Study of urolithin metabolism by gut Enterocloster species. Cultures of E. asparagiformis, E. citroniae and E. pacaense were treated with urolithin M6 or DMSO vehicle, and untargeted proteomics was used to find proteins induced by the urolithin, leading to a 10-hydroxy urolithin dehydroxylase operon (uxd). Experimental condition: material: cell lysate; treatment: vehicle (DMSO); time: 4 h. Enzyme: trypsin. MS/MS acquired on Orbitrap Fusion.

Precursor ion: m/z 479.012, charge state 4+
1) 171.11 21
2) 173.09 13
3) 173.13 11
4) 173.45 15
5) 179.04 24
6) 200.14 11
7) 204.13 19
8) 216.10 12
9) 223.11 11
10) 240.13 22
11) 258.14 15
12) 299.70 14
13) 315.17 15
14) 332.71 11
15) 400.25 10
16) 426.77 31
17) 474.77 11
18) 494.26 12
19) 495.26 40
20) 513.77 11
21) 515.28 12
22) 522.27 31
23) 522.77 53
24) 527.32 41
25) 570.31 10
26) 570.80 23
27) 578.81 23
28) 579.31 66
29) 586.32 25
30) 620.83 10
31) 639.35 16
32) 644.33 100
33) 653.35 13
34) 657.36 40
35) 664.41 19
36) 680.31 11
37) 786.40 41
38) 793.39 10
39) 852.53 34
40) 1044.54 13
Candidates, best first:
- GIKEVVFDRGGFIYQGK (prob. 90%)
Mods: none
Explained intensity: 30%
Measured neutral mass: 1912.019 Da
Order not shown by the fragments: G1-I2, K3-V5, D8-F12, Y14-Q15, G16-K17
Matched peaks:
171.11	b2
204.13	y2
315.17	y3-17
495.26	y4
527.32	b5
570.80	y10(2+)
644.33	y11(2+)
653.35	b12(2+)